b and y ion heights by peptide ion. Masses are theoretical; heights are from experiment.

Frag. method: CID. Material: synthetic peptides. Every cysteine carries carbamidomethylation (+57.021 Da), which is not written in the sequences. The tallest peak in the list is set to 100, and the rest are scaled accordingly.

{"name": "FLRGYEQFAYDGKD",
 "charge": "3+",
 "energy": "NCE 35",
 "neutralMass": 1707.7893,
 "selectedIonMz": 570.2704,
 "productMz": [788.383, 556.780, 521.261, 597.251, 668.289, 638.311, 894.447, 447.727, 815.357, 434.188, 695.825, 408.182, 472.211, 383.698, 724.336, 766.388, 637.346, 319.161, 474.282, 536.733, 417.261, 334.648, 781.368, 943.416, 262.140, 299.129, 618.264, 646.775, 1041.515, 1112.552, 261.160],
 "relInt": [100, 82, 70, 44, 36, 26, 20, 18, 18, 14, 13, 12, 12, 10, 9, 9, 8, 7, 7, 7, 4, 3, 3, 3, 2, 2, 2, 2, 2, 2, 1],
 "ann": ["b13++", "b9++", "b8++", "y5", "y6", "b10++", "b7", "b7++", "y7", "y4", "b11++", "y7++", "y8++", "b6++", "b12++", "b6", "b5", "y3", "b4", "y9++", "b3", "y6++", "y13++", "y8", "y2", "y5++", "y10++", "y11++", "b8", "b9", "b2"]}

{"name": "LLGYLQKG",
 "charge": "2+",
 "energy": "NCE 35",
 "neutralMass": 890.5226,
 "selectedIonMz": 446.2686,
 "productMz": [665.362, 227.175, 204.134, 408.753, 688.403, 778.446, 332.193, 333.184, 560.344, 608.340, 284.197, 389.727],
 "relInt": [100, 29, 7, 7, 6, 6, 5, 4, 4, 4, 3, 2],
 "ann": ["y6", "b2", "y2", "b7++", "b6", "y7", "y3", "y6++", "b5", "y5", "b3", "y7++"]}

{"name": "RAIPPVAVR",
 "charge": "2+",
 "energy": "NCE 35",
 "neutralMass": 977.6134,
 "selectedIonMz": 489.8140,
 "productMz": [638.398, 705.441, 804.509, 822.520, 175.119, 634.404, 751.482, 341.230, 319.703, 541.346, 268.171, 353.224, 219.645, 228.146, 345.224, 438.282, 271.176, 274.187, 317.705, 402.758, 444.293, 411.763, 535.335, 376.245],
 "relInt": [100, 76, 67, 64, 63, 51, 39, 35, 21, 16, 13, 10, 9, 9, 8, 7, 5, 5, 5, 3, 3, 2, 2, 1],
 "ann": ["y6", "b7", "b8", "y8", "y1", "b6", "y7", "b3", "y6++", "y5", "b5++", "b7++", "b4++", "b2", "y3", "b4", "y5++", "y2", "b6++", "b8++", "y4", "y8++", "b5", "y7++"]}

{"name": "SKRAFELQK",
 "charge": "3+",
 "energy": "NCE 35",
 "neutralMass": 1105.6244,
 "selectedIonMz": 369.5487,
 "productMz": [446.256, 416.737, 388.255, 510.303, 480.767, 360.195, 147.113, 517.298, 295.674, 443.272, 719.383, 832.468, 222.140, 590.341, 332.687, 216.134, 275.171, 186.621, 664.366, 372.235, 259.153, 735.404, 194.631],
 "relInt": [100, 84, 55, 53, 48, 46, 37, 37, 26, 21, 21, 17, 14, 11, 8, 6, 6, 5, 5, 4, 3, 3, 2],
 "ann": ["y7++", "b7++", "y3", "y8++", "b8++", "b6++", "y1", "y4", "b5++", "b4", "b6", "b7", "b4++", "b5", "y5++", "b2", "y2", "b3++", "y5", "b3", "y4++", "y6", "y3++"]}

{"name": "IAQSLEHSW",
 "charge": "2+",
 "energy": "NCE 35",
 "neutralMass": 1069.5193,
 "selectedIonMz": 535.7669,
 "productMz": [443.706, 758.347, 558.231, 886.405, 513.303, 429.188, 671.315, 313.187, 866.437, 185.128, 957.442, 292.129, 779.405, 400.219, 479.225, 205.097, 642.346, 336.161, 433.722, 279.619],
 "relInt": [100, 91, 64, 55, 40, 24, 24, 23, 21, 19, 19, 12, 12, 11, 11, 9, 7, 3, 3, 2],
 "ann": ["y7++", "y6", "y4", "y7", "b5", "y3", "y5", "b3", "b8", "b2", "y8", "y2", "b7", "b4", "y8++", "y1", "b6", "y5++", "b8++", "y4++"]}

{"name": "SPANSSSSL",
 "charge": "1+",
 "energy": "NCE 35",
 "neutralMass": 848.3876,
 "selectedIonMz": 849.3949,
 "productMz": [594.273, 665.310, 718.300, 370.172, 631.268, 457.204, 544.236, 762.363, 480.230, 393.198, 256.129, 306.166],
 "relInt": [100, 95, 45, 44, 39, 32, 31, 29, 12, 11, 5, 2],
 "ann": ["y6", "y7", "b8", "b4", "b7", "b5", "b6", "y8", "y5", "y4", "b3", "y3"]}

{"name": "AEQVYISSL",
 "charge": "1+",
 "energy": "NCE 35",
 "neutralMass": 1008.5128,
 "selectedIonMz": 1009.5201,
 "productMz": [704.361, 878.425, 791.393, 591.277, 582.313, 428.214, 809.440, 329.146, 681.382],
 "relInt": [100, 48, 42, 29, 10, 6, 5, 3, 3],
 "ann": ["b6", "b8", "b7", "b5", "y5", "b4", "y7", "b3", "y6"]}

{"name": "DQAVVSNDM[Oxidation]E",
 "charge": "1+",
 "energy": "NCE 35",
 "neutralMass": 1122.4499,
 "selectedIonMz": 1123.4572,
 "productMz": [611.198, 710.266, 880.372, 976.404, 809.335, 513.267, 829.369, 1008.430, 524.166, 410.123, 600.299, 714.342, 414.198],
 "relInt": [100, 87, 31, 30, 27, 22, 14, 10, 9, 8, 6, 6, 5],
 "ann": ["y5", "y6", "y8", "b9", "y7", "b5", "b8", "y9", "y4", "y3", "b6", "b7", "b4"]}

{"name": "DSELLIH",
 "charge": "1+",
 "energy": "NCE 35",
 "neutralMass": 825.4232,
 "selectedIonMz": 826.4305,
 "productMz": [558.277, 671.361, 445.193, 711.404, 269.161, 382.245, 495.329, 332.109, 624.372],
 "relInt": [100, 47, 28, 20, 17, 11, 10, 9, 3],
 "ann": ["b5", "b6", "b4", "y6", "y2", "y3", "y4", "b3", "y5"]}

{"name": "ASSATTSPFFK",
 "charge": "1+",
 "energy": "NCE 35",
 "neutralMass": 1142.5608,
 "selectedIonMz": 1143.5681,
 "productMz": [538.302, 625.334, 827.430, 726.382, 985.499, 898.467, 997.463, 441.250, 850.394, 1072.531, 606.273],
 "relInt": [100, 28, 21, 18, 14, 11, 8, 4, 3, 3, 2],
 "ann": ["y4", "y5", "y7", "y6", "y9", "y8", "b10", "y3", "b9", "y10", "b7"]}

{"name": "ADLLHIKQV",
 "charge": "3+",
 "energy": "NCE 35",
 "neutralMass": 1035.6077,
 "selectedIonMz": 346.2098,
 "productMz": [425.779, 483.293, 187.071, 369.237, 312.695, 246.145, 332.195, 460.272, 487.324, 187.624, 275.653, 300.155, 374.240, 624.383],
 "relInt": [100, 63, 21, 20, 6, 3, 3, 3, 3, 2, 2, 2, 1, 1],
 "ann": ["y7++", "y8++", "b2", "y6++", "y5++", "y2", "b6++", "b8++", "y4", "y3++", "b5++", "b3", "y3", "y5"]}

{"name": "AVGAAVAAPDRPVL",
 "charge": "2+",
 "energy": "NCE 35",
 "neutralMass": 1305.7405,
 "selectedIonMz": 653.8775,
 "productMz": [696.404, 588.330, 611.351, 767.441, 540.314, 838.478, 469.277, 937.547, 538.796, 370.208, 979.532, 1008.584, 328.223, 299.171, 484.324, 568.825, 618.359, 490.270, 504.795, 599.351, 228.134, 384.224, 708.404, 823.431, 1136.642],
 "relInt": [100, 79, 67, 65, 43, 40, 18, 17, 16, 11, 11, 7, 5, 3, 3, 3, 3, 2, 2, 2, 1, 1, 1, 1, 1],
 "ann": ["y6", "b13++", "b8", "y7", "b7", "y8", "b6", "y9", "b12++", "b5", "b11", "y10", "y3", "b4", "y4", "y12++", "y13++", "b11++", "y10++", "y5", "b3", "y7++", "b9", "b10", "y12"]}

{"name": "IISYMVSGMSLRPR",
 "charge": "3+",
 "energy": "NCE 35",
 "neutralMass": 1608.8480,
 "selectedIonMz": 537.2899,
 "productMz": [692.347, 227.175, 748.889, 501.779, 567.300, 452.245, 648.831, 408.729, 314.207, 608.311],
 "relInt": [100, 24, 20, 17, 12, 10, 10, 5, 2, 2],
 "ann": ["y12++", "b2", "y13++", "y9++", "y10++", "y8++", "y11++", "y7++", "b3", "b5"]}